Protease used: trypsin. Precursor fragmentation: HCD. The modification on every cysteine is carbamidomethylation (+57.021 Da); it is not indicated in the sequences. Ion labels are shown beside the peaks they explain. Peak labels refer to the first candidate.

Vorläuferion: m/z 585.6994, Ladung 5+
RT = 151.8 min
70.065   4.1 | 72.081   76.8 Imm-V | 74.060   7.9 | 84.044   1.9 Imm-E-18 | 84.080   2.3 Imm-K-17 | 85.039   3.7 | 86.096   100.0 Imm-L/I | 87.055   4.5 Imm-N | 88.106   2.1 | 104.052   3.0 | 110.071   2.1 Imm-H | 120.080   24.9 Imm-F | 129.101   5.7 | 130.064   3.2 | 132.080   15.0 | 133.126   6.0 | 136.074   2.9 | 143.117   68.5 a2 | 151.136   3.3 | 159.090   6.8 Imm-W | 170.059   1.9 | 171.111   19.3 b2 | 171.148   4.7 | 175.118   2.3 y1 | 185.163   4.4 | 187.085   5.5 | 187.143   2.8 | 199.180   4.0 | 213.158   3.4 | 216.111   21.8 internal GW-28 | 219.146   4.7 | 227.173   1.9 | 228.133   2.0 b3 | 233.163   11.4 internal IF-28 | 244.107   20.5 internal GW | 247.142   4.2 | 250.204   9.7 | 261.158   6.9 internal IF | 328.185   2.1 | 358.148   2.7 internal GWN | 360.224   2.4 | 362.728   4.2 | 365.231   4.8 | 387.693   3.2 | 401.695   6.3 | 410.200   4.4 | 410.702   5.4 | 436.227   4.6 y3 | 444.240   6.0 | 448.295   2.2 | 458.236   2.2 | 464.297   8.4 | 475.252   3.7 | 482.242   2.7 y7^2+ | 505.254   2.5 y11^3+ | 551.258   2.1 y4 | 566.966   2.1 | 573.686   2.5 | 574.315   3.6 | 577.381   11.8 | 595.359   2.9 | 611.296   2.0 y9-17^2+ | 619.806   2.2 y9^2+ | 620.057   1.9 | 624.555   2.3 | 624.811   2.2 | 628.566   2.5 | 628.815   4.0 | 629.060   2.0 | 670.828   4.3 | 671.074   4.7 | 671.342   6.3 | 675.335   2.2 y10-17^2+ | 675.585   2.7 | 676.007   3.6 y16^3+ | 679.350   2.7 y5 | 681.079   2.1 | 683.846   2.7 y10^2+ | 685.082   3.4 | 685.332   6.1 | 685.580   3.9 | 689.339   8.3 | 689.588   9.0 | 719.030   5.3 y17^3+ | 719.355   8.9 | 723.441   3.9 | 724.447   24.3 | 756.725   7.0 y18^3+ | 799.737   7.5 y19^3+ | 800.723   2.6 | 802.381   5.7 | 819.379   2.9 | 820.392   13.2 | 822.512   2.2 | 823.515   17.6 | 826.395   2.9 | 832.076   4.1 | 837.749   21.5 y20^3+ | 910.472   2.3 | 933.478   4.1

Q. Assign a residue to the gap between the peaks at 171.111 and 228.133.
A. Subtraction gives 57.022, which matches the residue mass of glycine (G) (57.021).

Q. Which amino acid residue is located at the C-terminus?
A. Arginine (R).

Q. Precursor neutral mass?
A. The calculation (m/z − 1.00728) × 5 returns 2923.461 Da.

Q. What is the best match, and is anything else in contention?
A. AVGWNELEGRDAIFKQFHFKDFNR (firm, 99%)

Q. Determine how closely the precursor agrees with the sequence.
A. Calculated m/z 585.6976 implies an error of +3.0 ppm.

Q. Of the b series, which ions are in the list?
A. b2 and b3.